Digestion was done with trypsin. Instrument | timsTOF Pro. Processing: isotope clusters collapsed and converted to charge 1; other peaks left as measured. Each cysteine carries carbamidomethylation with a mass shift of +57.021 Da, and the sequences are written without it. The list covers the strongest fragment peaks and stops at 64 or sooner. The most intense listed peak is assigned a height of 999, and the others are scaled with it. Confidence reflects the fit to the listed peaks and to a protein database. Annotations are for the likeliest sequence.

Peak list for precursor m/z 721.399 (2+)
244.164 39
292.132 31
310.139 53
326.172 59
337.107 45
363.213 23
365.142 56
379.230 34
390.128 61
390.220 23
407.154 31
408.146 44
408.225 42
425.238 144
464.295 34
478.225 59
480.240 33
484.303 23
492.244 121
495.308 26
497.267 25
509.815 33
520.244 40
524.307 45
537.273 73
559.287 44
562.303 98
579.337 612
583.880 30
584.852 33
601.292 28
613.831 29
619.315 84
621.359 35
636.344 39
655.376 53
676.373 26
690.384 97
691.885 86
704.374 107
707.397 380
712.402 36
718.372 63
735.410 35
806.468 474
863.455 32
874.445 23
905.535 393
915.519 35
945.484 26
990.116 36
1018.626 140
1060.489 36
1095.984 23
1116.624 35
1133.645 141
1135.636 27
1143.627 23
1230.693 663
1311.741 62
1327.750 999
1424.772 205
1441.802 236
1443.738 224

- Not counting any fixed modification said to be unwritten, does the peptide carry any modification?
  None.

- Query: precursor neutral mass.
  1440.783 Da, where the mass equals 2 times (m/z − 1.00728).

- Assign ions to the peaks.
  b3-NH3 at 292.132; int PPD at 310.139; int PDI at 326.172; b4-NH3 at 407.154; int PDIV at 425.238; y9^2+ at 509.815; b5-NH3 at 520.244; int PDIVV at 524.307; b5 at 537.273; y5-NH3 at 562.303; y5 at 579.337; b6-NH3 at 619.315; int PPDIVV at 621.359; b6 at 636.344; y12-H2O^2+ at 655.376; y6 at 707.397; parent-H2O^2+ at 712.402; b7-NH3 at 718.372; b7 at 735.410; y7 at 806.468; b8 at 863.455; y8 at 905.535; y9 at 1018.626; y10-NH3 at 1116.624; y10 at 1133.645; y11 at 1230.693; y12 at 1327.750; parent at 1441.802

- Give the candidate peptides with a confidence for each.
  NPPDIVVQPGHIR, very high, 99%